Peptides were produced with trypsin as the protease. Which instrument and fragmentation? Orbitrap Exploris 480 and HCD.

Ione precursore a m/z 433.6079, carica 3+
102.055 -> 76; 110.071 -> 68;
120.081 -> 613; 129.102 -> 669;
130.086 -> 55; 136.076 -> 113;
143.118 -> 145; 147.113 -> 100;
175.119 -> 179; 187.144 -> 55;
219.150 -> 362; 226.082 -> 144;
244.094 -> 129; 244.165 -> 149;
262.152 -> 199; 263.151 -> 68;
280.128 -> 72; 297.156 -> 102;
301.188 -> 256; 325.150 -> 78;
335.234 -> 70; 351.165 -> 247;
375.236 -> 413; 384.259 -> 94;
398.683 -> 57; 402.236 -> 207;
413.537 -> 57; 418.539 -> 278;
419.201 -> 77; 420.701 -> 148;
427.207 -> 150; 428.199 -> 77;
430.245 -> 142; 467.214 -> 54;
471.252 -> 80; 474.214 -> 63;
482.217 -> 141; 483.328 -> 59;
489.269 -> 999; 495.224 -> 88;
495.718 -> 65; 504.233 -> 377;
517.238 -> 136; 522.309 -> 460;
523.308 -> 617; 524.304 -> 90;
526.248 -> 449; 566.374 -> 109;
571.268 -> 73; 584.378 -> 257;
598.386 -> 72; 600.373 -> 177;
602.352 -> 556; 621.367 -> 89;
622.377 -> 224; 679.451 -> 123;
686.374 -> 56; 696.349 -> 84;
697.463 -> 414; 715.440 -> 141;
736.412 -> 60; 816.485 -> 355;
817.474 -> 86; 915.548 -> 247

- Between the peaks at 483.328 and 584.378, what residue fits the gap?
  The gap is 101.050, which matches threonine (T), residue mass 101.048.

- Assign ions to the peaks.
  - a2, 129.102
- y1-NH3, 130.086
- y1, 147.113
- y2, 244.165
- y3, 301.188
- b4, 384.259
- y4, 402.236
- y5-H2O, 471.252
- b5, 483.328
- y5, 489.269
- b6-H2O, 566.374
- b6, 584.378
- y12^2, 600.373
- y6, 602.352
- b7-H2O, 679.451
- b7, 697.463
- y7, 715.440
- y8, 816.485
- y9, 915.548

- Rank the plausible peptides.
  VGVKVTLISTGPK [high, 99%]

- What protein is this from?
  Adenylosuccinate synthetase (purA, Q6LXC0, Methanococcus maripaludis), residues 316 to 328.

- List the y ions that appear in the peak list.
  y1, y2, y3, y4, y5, y6, y7, y8, y9 and y12.